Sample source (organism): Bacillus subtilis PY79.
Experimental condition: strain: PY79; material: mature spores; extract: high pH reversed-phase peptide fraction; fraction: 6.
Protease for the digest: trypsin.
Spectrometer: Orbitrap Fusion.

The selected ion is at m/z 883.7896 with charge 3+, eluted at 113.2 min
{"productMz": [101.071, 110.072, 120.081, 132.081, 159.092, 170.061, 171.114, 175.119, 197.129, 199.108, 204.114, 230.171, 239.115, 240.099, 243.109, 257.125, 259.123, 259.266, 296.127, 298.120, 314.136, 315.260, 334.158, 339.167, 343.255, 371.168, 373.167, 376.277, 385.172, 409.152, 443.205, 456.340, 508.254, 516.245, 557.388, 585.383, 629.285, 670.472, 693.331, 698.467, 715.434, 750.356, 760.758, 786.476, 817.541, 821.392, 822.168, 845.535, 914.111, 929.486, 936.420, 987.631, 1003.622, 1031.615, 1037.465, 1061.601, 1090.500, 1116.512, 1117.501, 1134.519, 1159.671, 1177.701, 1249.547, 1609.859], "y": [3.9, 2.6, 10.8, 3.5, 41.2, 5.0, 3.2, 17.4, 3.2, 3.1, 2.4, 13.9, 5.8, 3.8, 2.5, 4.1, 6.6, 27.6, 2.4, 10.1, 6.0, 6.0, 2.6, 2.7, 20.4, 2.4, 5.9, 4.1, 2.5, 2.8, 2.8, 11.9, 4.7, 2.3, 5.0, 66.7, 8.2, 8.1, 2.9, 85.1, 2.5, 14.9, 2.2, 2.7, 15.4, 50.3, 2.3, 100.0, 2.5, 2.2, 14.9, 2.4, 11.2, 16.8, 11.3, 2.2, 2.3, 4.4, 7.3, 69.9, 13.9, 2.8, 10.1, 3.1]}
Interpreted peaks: 101.071 imm Q; 120.081 imm F; 159.092 imm W; 171.114 int(PT-CO); 175.119 y1; 199.108 int(PT); 230.171 cleaved tag; 243.109 int(GGQ); 257.125 int(QQ); 296.127 int(DPT-H2O); 314.136 int(DPT); 315.260 a1; 334.158 int(FW); 343.255 b1; 385.172 int(PTDA); 443.205 int(WQQ); 456.340 b2; 508.254 y4; 557.388 a3; 585.383 b3; 670.472 a4; 693.331 y6; 698.467 b4; 750.356 y7; 817.541 a5; 821.392 y8; 845.535 b5; 936.420 y9; 1003.622 a6; 1031.615 b6; 1037.465 y10; 1116.512 y11-H2O; 1117.501 y11-NH3; 1134.519 y11; 1159.671 b7; 1249.547 y12
Candidate: (+229.16)-LLELFWQQIDPTDAGGQFADR (99%)
Modified residues: a TMT 6/10/11-plex tag on the N-terminus; Chemical formula: C118[13C]4H182N29[15N]O36; Calculated mass: 2648.3438 Da; Precursor error: +1.2 ppm; Matched intensity: 84%; Cleavages seen: 16 of 20; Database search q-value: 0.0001; Order not fixed by the main ion series: Q8-I9, G16-Q17, F18-D20